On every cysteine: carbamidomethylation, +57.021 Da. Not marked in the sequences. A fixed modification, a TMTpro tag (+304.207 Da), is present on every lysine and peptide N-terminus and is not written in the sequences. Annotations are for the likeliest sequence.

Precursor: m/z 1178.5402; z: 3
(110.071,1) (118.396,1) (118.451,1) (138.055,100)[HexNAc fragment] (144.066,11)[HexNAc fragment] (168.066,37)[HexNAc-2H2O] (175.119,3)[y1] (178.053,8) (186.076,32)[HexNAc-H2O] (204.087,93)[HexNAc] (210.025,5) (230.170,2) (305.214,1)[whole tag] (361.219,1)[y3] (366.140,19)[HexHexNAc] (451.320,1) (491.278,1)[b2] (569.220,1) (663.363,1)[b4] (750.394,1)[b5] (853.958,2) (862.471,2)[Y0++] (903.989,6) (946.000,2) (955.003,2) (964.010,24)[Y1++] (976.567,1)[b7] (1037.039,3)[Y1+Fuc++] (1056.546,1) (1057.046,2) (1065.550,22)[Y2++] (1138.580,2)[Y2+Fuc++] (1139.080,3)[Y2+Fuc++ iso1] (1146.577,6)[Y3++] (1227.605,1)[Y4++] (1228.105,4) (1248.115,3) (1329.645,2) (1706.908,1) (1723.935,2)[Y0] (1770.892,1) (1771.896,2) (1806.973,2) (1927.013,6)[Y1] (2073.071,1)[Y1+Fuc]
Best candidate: GETASLLCN[Glycan:HexNAc5Hex4Fuc1]ISVR (90%)
Modified residues: an N-glycan of composition HexNAc5Hex4Fuc1 on N9 | Formula: C136[13C]7H242N24[15N]2O73S | Monoisotopic mass: 3532.5920 Da | Mass error: +1.9 ppm | Protein: Immunoglobulin superfamily member 8 (Igsf8, Q8R366) | Protein's organism: Mus musculus

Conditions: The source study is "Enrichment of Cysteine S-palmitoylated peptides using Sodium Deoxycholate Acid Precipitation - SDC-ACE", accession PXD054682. The study's record names Acyrthosiphon pisum and Mus musculus. The sample was digested using trypsin. Fragmentation | HCD.